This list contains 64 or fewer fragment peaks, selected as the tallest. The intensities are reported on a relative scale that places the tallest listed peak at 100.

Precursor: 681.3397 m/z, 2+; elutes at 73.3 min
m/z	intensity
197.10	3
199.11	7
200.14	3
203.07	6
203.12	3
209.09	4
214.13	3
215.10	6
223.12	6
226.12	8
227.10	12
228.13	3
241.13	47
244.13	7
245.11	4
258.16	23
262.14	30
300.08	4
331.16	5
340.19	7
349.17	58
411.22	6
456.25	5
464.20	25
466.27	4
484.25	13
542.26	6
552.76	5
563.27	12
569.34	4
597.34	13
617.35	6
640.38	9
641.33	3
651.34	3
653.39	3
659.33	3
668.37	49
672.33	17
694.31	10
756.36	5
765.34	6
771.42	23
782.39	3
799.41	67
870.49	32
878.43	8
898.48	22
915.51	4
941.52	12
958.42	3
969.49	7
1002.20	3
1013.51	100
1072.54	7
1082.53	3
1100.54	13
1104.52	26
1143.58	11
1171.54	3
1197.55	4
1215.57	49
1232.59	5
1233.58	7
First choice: TRPELAMVDSDK
Est. probability: 99%
PTMs: none | Calculated mass: 1360.6657 Da | Error: -0.6 ppm | Bonds covered: 9 of 11 | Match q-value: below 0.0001 | Protein: Isocitrate dehydrogenase [NADP] (icd, Q8KFH5) | Taxon: Chlorobaculum tepidum | Observed mass: 1360.665 Da
Fragment ions: 262.14 [y2] | 349.17 [y3] | 464.20 [y4] | 563.27 [y5] | 694.31 [y6] | 765.34 [y7] | 878.43 [y8] | 1104.52 [y10] | 552.76 [y10 2+] | 258.16 [b2] | 484.25 [b4] | 597.34 [b5] | 668.37 [b6] | 799.41 [b7] | 898.48 [b8] | 1013.51 [b9] | 1100.54 [b10] | 1215.57 [b11] | 244.13 [y2-H2O] | 245.11 [y2-NH3] | 331.16 [y3-H2O] | 241.13 [b2-NH3] | 651.34 [b6-NH3] | 782.39 [b7-NH3] | 1082.53 [b10-H2O] | 542.26 [b10-NH3 2+] | 1197.55 [b11-H2O] | 456.25 [a4] | 569.34 [a5] | 640.38 [a6] | 771.42 [a7] | 870.49 [a8] | 1072.54 [a10] | 672.33 [precursor-H2O 2+] | 199.11 [int(PE-CO)] | 203.07 [int(DS)] | 209.09 [int(PE-H2O)] | 215.10 [int(VD)] | 227.10 [int(PE)] | 340.19 [int(PEL)] | 411.22 [int(PELA)] | 641.33 [int(PELAMV)]

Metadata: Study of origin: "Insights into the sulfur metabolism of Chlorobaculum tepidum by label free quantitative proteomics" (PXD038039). Taxon: Chlorobaculum tepidum TLS. Sample conditions: material: whole cell lysate; time: 40 hours post incubation. The protease used was trypsin. Acquired with HCD fragmentation.